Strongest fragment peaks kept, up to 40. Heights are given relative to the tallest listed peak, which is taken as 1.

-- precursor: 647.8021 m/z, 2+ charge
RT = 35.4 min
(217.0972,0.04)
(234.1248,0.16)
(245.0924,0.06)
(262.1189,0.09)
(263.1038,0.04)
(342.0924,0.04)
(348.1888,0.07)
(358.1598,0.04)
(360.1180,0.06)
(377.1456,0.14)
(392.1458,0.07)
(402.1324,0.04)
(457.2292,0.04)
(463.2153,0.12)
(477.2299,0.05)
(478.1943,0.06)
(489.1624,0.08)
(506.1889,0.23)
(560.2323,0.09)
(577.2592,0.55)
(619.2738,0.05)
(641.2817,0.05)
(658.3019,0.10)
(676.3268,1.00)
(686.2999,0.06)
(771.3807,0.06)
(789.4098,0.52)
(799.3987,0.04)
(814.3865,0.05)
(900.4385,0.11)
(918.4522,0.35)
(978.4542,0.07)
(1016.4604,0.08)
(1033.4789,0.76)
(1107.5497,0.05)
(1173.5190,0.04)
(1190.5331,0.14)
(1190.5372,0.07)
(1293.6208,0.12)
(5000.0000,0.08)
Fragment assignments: [(234.1248, "a2"), (245.0924, "b2-NH3"), (262.1189, "b2"), (263.1038, "internal FD"), (348.1888, "y3"), (358.1598, "internal DEI"), (360.1180, "b3-NH3"), (377.1456, "b3"), (392.1458, "internal FDE"), (457.2292, "internal DEIV"), (463.2153, "y4"), (478.1943, "a4"), (489.1624, "b4-NH3"), (506.1889, "b4"), (560.2323, "y5-NH3"), (577.2592, "y5"), (619.2738, "b5"), (676.3268, "y6"), (789.4098, "y7"), (900.4385, "y8-H2O"), (918.4522, "y8"), (1016.4604, "y9-NH3"), (1033.4789, "y9")]
Top hit: NFDEIVNDNSK, 0.99
Mods: none
Chemical formula: C54H83N15O22
Matched intensity: 81%
Cleavages seen: 7 of 10
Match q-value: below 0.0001

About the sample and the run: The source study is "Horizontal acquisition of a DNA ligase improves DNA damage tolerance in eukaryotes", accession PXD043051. The material is from Adineta vaga. Recorded for this sample: material: whole animal soluble protein extract. The enzyme used for digestion was trypsin. Which instrument? timsTOF Pro.